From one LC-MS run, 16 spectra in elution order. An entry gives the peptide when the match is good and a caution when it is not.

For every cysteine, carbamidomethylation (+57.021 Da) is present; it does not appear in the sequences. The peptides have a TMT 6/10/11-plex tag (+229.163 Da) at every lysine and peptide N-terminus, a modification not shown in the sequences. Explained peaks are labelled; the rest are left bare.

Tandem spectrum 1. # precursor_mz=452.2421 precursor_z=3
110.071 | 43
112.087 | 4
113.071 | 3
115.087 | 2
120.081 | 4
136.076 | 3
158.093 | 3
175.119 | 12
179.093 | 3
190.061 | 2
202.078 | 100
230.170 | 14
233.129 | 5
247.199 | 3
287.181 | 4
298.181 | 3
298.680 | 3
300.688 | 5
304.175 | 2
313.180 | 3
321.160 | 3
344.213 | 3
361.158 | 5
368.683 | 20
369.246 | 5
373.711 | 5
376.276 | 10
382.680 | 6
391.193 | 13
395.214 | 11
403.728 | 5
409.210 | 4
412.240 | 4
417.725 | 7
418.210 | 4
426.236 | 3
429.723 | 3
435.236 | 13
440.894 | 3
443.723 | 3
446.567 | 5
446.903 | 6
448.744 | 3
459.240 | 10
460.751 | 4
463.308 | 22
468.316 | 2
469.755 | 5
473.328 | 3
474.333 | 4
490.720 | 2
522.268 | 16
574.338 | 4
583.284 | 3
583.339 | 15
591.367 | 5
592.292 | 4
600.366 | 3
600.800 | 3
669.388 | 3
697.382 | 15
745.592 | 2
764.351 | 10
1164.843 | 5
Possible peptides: unassigned
Precursor neutral mass: 1353.704 Da

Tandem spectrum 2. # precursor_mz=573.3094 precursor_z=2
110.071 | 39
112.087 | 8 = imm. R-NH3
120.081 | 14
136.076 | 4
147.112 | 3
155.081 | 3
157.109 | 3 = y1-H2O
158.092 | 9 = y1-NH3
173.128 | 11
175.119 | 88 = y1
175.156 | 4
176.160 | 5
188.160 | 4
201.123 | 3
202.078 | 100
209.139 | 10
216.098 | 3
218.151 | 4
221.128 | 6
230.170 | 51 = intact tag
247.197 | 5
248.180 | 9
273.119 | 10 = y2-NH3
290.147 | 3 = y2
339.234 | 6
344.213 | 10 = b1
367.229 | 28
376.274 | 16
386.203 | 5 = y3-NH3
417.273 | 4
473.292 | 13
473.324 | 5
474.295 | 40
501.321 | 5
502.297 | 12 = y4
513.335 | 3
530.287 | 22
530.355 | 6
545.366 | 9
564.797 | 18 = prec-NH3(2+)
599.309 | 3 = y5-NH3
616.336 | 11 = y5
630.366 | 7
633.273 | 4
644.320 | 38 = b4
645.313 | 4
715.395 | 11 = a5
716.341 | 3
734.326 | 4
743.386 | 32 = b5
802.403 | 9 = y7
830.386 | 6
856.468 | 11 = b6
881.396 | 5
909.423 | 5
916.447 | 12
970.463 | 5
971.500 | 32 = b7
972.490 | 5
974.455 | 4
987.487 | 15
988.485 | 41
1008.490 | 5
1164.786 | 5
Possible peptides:
1) NGENVLDR (confidence 90%)
Chemical formula: C44[13C]4H81N14[15N]O17
Share of listed intensity explained: 41%
Precursor neutral mass: 1144.604 Da
Order not shown by the fragments: G2-E3

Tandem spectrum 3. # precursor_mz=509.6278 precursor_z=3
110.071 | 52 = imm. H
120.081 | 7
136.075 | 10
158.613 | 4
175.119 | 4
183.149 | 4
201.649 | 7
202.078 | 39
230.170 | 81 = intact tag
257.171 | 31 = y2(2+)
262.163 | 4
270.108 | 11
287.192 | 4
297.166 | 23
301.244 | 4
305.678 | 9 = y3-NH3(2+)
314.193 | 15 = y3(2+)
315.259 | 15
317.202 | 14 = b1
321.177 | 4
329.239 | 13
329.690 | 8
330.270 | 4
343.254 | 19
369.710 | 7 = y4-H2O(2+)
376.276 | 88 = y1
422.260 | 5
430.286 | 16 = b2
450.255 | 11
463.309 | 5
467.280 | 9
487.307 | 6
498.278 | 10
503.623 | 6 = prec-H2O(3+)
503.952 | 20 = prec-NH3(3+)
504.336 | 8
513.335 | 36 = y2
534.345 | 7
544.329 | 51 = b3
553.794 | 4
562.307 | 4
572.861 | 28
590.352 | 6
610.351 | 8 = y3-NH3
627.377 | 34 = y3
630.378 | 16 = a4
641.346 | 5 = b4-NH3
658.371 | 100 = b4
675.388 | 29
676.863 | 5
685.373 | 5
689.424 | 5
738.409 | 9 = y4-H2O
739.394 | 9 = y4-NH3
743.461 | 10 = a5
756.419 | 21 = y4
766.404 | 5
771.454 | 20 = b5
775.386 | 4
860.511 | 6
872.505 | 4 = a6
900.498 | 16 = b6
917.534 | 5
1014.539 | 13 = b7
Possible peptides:
1) SLNNLENHK (confidence 99%)
Chemical formula: C60[13C]8H113N17[15N]2O20
Share of listed intensity explained: 66%
Precursor neutral mass: 1525.862 Da
Order not shown by the fragments: none

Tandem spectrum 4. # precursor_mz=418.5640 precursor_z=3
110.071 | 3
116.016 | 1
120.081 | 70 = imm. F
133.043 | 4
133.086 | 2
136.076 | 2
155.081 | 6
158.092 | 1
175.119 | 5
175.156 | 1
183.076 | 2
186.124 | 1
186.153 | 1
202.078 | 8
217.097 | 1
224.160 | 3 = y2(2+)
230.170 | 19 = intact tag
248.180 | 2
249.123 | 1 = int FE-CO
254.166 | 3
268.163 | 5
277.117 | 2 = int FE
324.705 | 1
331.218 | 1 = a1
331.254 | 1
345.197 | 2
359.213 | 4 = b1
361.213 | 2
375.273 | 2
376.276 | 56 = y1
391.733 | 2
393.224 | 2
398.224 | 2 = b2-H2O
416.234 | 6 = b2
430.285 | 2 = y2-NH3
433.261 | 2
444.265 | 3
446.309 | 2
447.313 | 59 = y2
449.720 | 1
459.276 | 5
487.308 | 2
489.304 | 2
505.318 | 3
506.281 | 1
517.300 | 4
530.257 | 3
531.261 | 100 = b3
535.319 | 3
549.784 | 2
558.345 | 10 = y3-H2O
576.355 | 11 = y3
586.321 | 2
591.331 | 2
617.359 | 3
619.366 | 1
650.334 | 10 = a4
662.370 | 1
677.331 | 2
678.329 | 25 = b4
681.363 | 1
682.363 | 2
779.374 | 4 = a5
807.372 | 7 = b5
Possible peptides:
1) EGDFEAK (confidence 85%)
Chemical formula: C50[13C]8H90N10[15N]2O18
Share of listed intensity explained: 79%
Precursor neutral mass: 1252.670 Da
Order not shown by the fragments: none

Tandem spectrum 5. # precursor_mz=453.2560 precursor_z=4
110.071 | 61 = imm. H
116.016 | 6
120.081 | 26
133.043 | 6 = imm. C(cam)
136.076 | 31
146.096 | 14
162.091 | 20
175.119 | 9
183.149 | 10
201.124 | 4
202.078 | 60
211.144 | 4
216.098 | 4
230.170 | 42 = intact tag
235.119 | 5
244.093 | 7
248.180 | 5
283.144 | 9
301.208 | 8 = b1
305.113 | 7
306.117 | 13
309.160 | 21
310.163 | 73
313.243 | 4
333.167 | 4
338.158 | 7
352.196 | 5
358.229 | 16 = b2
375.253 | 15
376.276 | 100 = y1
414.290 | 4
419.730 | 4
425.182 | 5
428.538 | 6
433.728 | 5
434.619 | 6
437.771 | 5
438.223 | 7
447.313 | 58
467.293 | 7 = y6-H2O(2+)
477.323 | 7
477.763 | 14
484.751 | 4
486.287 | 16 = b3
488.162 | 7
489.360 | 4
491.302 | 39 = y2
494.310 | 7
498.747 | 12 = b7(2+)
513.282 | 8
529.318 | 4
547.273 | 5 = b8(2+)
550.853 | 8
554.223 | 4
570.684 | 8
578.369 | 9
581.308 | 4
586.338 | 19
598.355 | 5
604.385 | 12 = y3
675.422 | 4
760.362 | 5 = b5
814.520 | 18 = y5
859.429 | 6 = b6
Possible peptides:
1) AGQCNVHPIIDK (confidence 99%)
Chemical formula: C73[13C]8H134N20[15N]2O22S
Share of listed intensity explained: 38%
Precursor neutral mass: 1808.995 Da
Order not shown by the fragments: C4-N5

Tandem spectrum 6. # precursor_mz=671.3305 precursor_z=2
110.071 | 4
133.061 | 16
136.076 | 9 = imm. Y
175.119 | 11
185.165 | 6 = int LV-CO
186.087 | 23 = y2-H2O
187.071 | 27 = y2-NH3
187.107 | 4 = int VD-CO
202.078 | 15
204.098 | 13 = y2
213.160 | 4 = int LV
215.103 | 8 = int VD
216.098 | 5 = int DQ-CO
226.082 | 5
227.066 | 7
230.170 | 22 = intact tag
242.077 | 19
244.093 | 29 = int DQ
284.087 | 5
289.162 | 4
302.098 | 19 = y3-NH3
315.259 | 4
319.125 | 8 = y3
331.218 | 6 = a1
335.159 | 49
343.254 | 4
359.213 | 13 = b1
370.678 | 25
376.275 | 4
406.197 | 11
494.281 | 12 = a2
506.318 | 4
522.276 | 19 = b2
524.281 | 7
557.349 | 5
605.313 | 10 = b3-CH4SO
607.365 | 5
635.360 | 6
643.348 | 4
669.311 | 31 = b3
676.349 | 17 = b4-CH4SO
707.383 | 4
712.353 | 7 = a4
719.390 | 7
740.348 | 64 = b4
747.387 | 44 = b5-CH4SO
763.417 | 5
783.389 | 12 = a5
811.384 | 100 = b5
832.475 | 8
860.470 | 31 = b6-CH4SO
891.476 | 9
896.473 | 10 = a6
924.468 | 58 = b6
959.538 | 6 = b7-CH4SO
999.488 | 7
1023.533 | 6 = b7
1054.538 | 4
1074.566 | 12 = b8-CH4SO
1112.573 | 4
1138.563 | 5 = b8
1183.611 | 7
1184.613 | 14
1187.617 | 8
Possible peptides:
1) EYM[Oxidation]AALVDQG (confidence 98%)
Chemical formula: C55[13C]4H93N12[15N]O20S
Share of listed intensity explained: 69%
Precursor neutral mass: 1340.646 Da
Order not shown by the fragments: Q9-G10

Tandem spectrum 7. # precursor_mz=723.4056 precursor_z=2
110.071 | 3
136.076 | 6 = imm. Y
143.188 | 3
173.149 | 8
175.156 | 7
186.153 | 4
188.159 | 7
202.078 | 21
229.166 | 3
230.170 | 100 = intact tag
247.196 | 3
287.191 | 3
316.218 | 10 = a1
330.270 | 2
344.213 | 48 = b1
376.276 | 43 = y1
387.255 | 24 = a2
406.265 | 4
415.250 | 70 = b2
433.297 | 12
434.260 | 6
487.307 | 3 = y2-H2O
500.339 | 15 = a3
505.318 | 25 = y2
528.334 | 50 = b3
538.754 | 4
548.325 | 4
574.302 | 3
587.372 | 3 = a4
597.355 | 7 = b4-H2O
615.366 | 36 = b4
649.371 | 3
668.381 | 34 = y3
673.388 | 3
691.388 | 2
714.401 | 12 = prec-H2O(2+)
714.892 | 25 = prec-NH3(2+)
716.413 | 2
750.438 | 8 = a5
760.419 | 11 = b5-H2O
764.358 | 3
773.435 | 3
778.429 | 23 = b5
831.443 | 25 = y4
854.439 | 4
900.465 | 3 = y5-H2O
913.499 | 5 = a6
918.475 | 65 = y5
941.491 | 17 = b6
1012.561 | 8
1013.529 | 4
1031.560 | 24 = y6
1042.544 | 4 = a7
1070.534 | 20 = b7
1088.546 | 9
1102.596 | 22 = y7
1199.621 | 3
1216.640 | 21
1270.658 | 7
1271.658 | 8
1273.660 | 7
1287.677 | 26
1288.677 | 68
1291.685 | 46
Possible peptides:
1) NAISYYEK (confidence 95%)
Chemical formula: C61[13C]8H106N12[15N]2O19
Share of listed intensity explained: 70%
Precursor neutral mass: 1444.797 Da
Order not shown by the fragments: none

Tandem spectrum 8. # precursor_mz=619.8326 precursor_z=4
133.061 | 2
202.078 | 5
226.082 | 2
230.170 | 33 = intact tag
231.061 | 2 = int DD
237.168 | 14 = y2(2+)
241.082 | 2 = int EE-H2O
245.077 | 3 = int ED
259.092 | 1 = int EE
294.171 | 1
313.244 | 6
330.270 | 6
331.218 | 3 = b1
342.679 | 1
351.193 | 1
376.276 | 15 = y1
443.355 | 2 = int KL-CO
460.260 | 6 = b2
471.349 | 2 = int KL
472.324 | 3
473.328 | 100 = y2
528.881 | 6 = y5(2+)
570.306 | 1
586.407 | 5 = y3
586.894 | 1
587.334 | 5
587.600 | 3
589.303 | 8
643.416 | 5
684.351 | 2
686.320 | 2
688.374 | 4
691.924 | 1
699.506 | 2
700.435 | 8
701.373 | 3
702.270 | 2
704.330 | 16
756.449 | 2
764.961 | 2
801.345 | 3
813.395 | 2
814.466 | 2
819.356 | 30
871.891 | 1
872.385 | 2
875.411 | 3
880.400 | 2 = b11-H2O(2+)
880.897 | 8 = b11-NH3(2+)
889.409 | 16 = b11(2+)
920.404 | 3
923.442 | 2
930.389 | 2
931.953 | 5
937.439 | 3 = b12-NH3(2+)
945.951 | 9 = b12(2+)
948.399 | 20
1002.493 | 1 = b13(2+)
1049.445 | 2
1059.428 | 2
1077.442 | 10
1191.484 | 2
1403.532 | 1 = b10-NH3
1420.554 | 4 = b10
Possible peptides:
1) TEDDDEENNEKLLPK (confidence 75%)
Precursor neutral mass: 2475.301 Da

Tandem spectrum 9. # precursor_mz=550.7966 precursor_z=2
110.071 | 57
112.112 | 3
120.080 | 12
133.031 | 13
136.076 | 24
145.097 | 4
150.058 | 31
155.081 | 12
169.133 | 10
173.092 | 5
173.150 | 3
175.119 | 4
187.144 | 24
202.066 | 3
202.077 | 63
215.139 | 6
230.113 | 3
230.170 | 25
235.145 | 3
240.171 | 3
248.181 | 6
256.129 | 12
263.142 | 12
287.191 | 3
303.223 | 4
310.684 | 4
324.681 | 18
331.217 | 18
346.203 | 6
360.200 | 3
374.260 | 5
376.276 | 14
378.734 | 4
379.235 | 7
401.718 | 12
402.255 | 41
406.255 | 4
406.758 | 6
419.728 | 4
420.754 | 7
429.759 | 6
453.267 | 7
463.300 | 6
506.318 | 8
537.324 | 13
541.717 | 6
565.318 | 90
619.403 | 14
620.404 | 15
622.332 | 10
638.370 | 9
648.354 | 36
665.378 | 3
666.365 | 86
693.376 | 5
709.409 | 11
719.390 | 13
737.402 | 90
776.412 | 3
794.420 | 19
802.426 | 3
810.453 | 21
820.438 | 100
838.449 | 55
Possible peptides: no confident match
Precursor neutral mass: 1099.579 Da

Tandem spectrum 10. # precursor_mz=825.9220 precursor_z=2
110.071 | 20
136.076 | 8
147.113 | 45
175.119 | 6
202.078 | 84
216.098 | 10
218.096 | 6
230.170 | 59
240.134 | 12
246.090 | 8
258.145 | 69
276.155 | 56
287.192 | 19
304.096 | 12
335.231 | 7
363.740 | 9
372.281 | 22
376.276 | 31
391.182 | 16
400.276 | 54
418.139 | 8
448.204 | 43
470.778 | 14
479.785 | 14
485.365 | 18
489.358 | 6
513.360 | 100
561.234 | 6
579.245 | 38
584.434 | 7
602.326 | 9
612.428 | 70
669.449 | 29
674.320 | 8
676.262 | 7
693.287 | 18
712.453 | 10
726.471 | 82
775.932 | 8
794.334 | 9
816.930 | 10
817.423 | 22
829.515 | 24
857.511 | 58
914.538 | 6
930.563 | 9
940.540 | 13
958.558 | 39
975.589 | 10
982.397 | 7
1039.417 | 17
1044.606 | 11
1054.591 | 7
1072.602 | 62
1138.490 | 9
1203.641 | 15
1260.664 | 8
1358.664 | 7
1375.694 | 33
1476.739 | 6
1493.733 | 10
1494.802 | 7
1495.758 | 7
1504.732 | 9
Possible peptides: unidentified
Precursor neutral mass: 1649.829 Da

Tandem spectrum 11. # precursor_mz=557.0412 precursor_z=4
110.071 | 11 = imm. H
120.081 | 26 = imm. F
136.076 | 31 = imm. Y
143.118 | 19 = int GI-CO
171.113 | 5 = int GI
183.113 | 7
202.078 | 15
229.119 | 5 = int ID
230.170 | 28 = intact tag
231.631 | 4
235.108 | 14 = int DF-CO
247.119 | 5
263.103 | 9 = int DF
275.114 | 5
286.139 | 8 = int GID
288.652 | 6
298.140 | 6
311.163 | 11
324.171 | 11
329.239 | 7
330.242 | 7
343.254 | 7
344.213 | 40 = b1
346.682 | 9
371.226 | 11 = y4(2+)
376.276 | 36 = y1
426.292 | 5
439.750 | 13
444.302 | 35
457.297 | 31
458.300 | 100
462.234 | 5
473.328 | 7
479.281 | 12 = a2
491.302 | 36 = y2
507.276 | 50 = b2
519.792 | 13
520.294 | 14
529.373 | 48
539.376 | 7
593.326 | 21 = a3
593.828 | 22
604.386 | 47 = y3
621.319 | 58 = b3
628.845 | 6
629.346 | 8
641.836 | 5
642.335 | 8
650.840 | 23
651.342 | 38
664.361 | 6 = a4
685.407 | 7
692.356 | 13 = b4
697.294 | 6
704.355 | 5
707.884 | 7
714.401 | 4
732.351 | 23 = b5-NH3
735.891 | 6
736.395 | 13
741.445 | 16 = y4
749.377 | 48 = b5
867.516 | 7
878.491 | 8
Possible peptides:
1) NYNAGIDFVM[Oxidation]NHLDK (confidence 98%)
Chemical formula: C93[13C]8H155N23[15N]2O29S
Share of listed intensity explained: 51%
Precursor neutral mass: 2224.136 Da
Order not shown by the fragments: I6-N11

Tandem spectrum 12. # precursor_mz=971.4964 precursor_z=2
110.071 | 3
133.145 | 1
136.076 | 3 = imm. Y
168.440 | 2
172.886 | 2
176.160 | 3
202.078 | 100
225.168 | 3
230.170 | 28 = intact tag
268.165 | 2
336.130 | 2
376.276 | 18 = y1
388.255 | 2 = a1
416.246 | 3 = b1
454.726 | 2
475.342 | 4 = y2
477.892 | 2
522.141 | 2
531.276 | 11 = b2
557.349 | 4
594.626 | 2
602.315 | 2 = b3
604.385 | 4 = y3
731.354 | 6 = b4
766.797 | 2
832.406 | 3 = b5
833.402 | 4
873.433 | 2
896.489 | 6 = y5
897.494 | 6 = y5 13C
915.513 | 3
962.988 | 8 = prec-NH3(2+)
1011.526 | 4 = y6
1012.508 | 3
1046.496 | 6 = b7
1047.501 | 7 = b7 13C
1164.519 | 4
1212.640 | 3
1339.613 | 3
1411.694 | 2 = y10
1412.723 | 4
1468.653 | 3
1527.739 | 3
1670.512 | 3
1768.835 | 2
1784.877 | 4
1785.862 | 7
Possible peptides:
1) WDAETVDYEEVK (confidence 99%)
Chemical formula: C82[13C]8H134N16[15N]2O29
Share of listed intensity explained: 41%
Precursor neutral mass: 1940.978 Da
Order not shown by the fragments: Y8-E9

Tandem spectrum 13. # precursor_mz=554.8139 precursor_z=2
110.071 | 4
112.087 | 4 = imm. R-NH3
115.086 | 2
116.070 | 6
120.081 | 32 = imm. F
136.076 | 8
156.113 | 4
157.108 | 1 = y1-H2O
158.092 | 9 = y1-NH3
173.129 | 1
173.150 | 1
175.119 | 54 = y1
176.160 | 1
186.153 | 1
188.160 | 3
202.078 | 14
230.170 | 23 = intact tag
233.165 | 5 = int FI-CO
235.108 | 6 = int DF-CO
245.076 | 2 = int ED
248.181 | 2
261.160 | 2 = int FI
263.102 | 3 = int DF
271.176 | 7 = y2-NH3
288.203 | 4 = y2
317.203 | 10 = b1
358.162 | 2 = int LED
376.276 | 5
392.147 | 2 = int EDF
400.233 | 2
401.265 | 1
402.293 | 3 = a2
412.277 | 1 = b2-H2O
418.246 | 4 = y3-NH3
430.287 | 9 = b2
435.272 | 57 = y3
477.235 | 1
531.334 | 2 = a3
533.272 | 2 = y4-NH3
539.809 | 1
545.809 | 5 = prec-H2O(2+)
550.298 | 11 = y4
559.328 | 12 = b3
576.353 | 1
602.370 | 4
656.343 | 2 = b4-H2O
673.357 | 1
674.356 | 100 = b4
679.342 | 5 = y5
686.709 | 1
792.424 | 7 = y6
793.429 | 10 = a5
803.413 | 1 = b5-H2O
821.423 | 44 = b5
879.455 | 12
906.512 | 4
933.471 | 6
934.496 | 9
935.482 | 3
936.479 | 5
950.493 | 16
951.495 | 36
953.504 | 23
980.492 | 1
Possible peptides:
1) SLEDFIR (confidence 95%)
Chemical formula: C47[13C]4H82N11[15N]O15
Share of listed intensity explained: 71%
Precursor neutral mass: 1107.613 Da
Order not shown by the fragments: none

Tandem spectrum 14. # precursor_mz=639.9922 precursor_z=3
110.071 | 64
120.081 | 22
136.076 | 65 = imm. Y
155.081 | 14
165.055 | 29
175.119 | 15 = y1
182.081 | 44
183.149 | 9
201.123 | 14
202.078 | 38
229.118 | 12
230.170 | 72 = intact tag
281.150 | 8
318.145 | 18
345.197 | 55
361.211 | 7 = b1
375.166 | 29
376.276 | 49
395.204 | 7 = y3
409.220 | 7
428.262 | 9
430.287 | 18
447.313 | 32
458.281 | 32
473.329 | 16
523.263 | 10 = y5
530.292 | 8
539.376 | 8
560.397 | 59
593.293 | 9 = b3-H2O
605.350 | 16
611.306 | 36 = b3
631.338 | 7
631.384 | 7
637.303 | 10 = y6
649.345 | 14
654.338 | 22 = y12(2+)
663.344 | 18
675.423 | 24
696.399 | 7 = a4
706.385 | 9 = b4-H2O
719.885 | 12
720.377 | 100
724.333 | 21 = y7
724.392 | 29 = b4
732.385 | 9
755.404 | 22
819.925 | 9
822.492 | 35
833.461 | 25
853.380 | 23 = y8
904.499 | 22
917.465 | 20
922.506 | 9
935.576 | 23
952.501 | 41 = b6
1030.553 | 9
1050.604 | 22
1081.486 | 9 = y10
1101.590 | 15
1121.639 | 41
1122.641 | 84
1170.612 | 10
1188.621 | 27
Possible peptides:
1) MYSIIDIESNGAGYR (confidence 98%)
Chemical formula: C81[13C]4H133N20[15N]O27S
Share of listed intensity explained: 25%
Precursor neutral mass: 1916.955 Da
Order not shown by the fragments: Y2-S3, G11-A12, G13-Y14

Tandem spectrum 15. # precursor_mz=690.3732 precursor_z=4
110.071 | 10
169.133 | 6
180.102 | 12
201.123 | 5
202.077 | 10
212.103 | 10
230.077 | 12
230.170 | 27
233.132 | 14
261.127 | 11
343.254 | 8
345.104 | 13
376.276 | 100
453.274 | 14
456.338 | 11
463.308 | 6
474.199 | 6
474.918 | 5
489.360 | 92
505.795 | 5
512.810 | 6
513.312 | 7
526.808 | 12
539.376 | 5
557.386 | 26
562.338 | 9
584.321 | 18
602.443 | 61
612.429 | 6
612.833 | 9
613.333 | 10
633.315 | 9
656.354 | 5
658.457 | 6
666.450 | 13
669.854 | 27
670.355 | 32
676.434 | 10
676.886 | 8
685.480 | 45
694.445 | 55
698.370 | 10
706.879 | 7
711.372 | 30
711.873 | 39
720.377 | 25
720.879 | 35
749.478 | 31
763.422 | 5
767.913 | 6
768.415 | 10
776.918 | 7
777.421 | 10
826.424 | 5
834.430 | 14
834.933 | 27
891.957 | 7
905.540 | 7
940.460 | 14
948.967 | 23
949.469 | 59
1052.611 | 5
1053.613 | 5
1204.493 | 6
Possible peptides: not identified
Precursor neutral mass: 2757.464 Da

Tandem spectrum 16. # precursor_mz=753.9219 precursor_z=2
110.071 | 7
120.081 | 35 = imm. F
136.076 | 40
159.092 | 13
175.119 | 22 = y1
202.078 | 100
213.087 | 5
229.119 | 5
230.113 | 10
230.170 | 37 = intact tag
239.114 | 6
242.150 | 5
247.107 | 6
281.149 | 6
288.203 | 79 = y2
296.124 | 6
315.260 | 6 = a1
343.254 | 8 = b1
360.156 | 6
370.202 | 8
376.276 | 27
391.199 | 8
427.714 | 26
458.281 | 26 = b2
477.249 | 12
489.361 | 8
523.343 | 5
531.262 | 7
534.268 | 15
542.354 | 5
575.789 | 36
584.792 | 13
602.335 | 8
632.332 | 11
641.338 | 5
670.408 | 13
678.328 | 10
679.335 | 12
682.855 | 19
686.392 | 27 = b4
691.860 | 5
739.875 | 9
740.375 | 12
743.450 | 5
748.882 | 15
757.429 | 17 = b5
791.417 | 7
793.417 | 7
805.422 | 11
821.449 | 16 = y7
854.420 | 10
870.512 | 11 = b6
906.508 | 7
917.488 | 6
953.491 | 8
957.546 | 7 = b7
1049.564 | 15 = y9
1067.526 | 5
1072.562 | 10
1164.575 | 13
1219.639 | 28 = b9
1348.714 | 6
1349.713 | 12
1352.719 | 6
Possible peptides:
1) IDLDALSFDLR (confidence 95%)
Chemical formula: C65[13C]4H112N15[15N]O21
Share of listed intensity explained: 35%
Precursor neutral mass: 1505.829 Da
Order not shown by the fragments: L3-D4, F8-D9

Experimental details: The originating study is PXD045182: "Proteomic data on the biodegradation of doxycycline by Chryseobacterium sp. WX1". Source species: Chryseobacterium sp. P567. Experimental condition: strain: WX1; material: cells; time: 24 h; medium: doxycycline degradation medium. The proteins had been digested by trypsin. How were the spectra acquired? On Orbitrap Exploris 480, using HCD.